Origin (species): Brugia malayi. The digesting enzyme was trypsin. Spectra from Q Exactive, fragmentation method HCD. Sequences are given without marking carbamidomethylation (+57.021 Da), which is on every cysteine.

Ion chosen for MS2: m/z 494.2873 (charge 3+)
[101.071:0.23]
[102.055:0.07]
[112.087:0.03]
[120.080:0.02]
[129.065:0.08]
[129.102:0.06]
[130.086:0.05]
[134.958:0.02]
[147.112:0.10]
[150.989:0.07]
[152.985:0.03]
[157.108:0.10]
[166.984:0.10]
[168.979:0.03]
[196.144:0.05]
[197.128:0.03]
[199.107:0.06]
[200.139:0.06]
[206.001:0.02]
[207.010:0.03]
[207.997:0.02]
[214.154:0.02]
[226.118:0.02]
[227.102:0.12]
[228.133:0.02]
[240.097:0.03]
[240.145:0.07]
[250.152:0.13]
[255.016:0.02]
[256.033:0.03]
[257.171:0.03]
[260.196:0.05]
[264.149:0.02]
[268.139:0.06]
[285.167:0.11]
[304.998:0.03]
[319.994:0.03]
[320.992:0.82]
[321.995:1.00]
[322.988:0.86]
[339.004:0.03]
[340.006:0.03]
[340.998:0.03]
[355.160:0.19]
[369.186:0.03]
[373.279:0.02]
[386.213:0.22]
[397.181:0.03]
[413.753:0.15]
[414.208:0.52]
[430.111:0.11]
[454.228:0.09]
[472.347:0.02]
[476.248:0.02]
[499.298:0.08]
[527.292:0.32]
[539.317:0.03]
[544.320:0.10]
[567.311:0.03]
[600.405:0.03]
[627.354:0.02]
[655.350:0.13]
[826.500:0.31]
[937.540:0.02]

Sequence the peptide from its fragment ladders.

In neutral form, the 3+ precursor at m/z 494.2873 has a mass of 1479.840 Da.

y series, read from the C-terminus, starting from water plus a proton (19.018):
y1 147.112: +128.094 = K
y2 260.196: +113.084 = L/I
y3 373.279: +113.083 = L/I
y4 472.347: +99.068 = V
y5 600.405: +128.058 = Q
y7 826.500: +226.095 = a gap that fits E + P (order open)
Taking the last y ion from MH+ leaves 654.35 = unidentified residues

b series (read from the N-terminus; start 1.007, a proton):
b2 285.167: +284.160 = a gap that fits Q + R (order open)
b3 414.208: +129.041 = E
b4 527.292: +113.084 = L/I
b5 655.350: +128.058 = Q

Putting the steps together: <284.160>ELQ<226.095>QVLLK. This is not a full sequence. Read L as L or I.

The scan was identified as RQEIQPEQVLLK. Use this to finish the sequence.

RQ accounts for the 284.160 gap (calc. 284.160).
PE accounts for the 226.095 gap (calc. 226.095).
Peptide mass: 1479.841 Da (calculated).

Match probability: 0.99
Fragment assignments: 147.112 y1; 260.196 y2; 373.279 y3; 472.347 y4; 600.405 y5; 826.500 y7; 413.753 y7^2; 285.167 b2; 414.208 b3; 527.292 b4; 264.149 b4^2; 655.350 b5; 129.102 y1-H2O; 130.086 y1-NH3; 937.540 y8-NH3; 268.139 b2-NH3; 397.181 b3-NH3; 257.171 a2; 386.213 a3; 499.298 a4; 627.354 a5; 355.160 internal QPE; 454.228 internal PEQV; 567.311 internal PEQVL; 101.071 imm. Q; 102.055 imm. E; 112.087 imm. R-NH3